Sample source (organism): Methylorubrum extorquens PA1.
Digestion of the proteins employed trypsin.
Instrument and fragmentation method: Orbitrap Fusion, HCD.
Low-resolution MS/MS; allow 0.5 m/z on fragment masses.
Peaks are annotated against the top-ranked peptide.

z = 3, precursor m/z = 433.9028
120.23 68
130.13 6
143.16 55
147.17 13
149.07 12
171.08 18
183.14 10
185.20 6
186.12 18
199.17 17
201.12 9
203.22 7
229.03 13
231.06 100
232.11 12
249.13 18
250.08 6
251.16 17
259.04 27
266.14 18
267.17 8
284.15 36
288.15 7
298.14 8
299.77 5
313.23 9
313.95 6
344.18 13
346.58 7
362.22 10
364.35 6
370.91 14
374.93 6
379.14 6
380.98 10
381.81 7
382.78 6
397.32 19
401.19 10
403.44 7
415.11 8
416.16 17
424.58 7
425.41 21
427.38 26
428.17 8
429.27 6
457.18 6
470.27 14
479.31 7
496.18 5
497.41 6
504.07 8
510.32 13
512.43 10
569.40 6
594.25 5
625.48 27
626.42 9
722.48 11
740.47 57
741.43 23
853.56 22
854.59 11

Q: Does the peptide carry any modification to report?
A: No, none.

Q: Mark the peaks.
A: 120.23 -> immonium F; 130.13 -> y1-NH3; 147.17 -> y1; 199.17 -> y3++; 249.13 -> a2; 284.15 -> y2; 313.23 -> y5++; 370.91 -> y6++; 397.32 -> y3; 427.38 -> y7++; 510.32 -> y4; 512.43 -> y9++; 625.48 -> y5; 626.42 -> y5 isotope; 722.48 -> y6-H2O; 740.47 -> y6; 741.43 -> y6 isotope; 853.56 -> y7; 854.59 -> y7 isotope

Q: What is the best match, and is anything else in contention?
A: EFGLIDDILHK (confident, 99%)